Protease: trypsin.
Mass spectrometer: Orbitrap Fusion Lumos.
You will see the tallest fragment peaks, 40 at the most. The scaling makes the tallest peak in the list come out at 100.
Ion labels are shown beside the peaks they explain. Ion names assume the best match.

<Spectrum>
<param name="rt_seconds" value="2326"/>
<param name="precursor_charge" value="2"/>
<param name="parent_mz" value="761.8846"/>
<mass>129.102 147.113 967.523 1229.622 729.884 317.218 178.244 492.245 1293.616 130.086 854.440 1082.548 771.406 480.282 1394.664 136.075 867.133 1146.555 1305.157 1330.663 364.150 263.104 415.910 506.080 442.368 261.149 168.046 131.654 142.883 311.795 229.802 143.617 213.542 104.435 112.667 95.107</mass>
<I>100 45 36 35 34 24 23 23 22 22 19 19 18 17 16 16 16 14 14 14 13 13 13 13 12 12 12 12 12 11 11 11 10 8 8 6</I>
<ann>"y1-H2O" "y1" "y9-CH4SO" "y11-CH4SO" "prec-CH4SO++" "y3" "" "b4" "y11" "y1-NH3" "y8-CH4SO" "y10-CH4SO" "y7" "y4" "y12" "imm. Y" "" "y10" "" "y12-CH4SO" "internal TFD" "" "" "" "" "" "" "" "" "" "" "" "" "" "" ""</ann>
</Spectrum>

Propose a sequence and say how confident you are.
{"KTFDLM(+15.99)SGFYGIK": "99%"}

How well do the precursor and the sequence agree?
The calculated m/z comes out at 761.8842, for an error of +0.6 ppm.

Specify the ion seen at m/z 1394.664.
It is y12 at m/z 1394.664: the last 12 residues (TFDLMSGFYGIK), charge 1+.